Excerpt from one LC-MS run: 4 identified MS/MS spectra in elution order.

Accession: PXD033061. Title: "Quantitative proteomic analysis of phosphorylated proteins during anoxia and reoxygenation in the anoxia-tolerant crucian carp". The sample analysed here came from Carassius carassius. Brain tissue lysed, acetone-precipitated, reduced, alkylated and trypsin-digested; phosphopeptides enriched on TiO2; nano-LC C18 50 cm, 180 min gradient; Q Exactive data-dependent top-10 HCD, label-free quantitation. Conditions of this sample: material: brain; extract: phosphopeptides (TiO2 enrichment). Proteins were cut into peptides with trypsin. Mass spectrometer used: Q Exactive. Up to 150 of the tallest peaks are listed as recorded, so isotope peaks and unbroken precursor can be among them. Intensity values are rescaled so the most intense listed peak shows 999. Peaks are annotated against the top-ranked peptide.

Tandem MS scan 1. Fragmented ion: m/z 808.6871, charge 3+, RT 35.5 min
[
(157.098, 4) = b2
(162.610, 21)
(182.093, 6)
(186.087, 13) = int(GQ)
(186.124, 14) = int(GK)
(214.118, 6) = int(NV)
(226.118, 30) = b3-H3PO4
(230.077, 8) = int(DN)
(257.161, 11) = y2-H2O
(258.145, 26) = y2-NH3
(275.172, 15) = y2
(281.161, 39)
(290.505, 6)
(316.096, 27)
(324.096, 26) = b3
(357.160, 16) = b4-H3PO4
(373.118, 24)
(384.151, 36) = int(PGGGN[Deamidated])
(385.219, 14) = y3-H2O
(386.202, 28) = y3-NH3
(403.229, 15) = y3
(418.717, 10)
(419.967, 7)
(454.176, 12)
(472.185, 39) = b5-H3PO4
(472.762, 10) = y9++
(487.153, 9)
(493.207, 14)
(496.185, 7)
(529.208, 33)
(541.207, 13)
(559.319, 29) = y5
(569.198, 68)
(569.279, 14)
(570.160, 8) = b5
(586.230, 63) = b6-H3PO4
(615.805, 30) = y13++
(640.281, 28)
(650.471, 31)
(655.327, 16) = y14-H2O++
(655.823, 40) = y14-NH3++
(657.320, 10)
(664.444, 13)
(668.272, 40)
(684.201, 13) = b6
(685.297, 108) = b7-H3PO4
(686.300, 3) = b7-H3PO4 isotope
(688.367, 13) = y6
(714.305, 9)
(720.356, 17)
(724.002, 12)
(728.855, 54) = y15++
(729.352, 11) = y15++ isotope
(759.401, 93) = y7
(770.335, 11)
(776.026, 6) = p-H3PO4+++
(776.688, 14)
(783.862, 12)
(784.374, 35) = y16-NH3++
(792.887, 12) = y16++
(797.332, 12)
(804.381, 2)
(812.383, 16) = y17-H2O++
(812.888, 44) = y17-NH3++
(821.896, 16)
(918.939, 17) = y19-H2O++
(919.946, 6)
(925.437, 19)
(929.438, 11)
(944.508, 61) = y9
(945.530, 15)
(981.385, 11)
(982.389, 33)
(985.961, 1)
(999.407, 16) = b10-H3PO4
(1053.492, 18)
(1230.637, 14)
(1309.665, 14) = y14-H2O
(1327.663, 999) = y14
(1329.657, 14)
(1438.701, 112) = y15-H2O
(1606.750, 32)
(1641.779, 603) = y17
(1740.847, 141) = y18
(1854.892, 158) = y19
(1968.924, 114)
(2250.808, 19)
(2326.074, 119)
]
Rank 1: VGS[Phospho]MDNVGQEPGGGN[Deamidated]GKAEGVQQK, 0.90

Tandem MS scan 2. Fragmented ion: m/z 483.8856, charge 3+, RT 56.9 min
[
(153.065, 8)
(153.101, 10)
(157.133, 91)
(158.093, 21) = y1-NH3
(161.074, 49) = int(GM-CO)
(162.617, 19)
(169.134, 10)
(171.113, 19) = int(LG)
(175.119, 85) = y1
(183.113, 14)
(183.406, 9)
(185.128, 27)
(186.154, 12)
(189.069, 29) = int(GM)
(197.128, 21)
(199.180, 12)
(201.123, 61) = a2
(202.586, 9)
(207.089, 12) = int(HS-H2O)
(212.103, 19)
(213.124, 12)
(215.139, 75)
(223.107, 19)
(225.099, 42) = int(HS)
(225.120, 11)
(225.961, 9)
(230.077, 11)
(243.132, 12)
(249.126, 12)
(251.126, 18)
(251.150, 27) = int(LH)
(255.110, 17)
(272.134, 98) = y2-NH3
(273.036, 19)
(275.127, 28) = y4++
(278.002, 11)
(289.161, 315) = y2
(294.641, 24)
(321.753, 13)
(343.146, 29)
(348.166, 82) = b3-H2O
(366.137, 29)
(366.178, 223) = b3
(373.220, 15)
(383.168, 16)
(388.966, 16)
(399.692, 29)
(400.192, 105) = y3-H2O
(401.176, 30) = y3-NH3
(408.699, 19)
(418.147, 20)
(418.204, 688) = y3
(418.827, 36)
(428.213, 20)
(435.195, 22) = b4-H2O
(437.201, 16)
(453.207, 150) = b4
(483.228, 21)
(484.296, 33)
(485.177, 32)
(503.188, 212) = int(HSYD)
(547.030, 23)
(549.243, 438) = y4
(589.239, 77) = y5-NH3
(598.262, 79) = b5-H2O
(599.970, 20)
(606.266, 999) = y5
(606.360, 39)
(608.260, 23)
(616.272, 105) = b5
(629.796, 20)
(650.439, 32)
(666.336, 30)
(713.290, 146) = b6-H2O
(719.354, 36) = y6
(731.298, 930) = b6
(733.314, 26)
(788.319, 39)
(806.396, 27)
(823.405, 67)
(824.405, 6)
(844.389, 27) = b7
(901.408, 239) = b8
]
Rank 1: DLHSYDLGMENR, 0.99

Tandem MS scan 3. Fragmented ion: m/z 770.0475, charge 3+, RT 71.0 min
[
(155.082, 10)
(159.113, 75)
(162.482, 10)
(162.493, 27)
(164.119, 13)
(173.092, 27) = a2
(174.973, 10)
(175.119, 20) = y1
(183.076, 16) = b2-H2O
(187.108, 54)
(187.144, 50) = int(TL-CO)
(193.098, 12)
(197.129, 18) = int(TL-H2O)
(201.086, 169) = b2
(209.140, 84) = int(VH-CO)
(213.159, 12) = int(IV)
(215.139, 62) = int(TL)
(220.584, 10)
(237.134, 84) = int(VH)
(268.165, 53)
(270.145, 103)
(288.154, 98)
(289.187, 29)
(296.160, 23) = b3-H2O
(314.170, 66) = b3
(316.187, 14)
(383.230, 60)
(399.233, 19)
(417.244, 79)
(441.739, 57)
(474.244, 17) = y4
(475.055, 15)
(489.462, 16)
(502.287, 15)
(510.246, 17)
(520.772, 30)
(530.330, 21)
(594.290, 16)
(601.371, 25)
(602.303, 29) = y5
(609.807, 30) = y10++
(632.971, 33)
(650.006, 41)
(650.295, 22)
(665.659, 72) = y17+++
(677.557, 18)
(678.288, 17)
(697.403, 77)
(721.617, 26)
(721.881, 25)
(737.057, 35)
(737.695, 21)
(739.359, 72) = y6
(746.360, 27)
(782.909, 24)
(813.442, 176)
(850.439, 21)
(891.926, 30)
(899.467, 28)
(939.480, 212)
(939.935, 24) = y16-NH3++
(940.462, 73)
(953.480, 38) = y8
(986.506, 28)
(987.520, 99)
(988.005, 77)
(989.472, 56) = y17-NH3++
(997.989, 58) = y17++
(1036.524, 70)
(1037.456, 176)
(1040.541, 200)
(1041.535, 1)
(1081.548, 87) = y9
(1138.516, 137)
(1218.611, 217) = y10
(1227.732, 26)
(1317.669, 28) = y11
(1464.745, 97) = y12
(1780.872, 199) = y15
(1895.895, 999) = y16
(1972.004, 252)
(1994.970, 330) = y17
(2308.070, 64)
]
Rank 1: EAIVN[Deamidated]GC[Carbamidomethyl]VFVHQTLHQANNR, 0.90

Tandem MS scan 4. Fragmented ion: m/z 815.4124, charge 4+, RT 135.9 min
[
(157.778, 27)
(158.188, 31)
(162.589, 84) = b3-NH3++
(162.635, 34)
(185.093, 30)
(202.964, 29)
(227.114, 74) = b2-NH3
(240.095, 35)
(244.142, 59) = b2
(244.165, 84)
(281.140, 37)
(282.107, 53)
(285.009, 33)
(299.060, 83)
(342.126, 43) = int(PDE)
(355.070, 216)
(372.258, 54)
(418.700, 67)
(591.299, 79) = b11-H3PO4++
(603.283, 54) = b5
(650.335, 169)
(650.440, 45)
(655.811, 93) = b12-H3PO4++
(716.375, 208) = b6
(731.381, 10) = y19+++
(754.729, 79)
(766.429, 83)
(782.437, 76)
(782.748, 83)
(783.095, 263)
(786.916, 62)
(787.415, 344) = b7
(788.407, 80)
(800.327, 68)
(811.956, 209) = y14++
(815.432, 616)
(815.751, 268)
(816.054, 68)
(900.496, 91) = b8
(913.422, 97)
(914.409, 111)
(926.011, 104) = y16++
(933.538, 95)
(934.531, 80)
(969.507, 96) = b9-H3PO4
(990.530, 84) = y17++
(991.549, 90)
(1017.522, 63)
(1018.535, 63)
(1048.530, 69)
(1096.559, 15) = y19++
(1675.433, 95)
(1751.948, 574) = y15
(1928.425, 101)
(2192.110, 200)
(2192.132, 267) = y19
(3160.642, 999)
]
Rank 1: SRPDFLALS[Phospho]PDEVEC[Carbamidomethyl]SADHISRPILILK, 0.90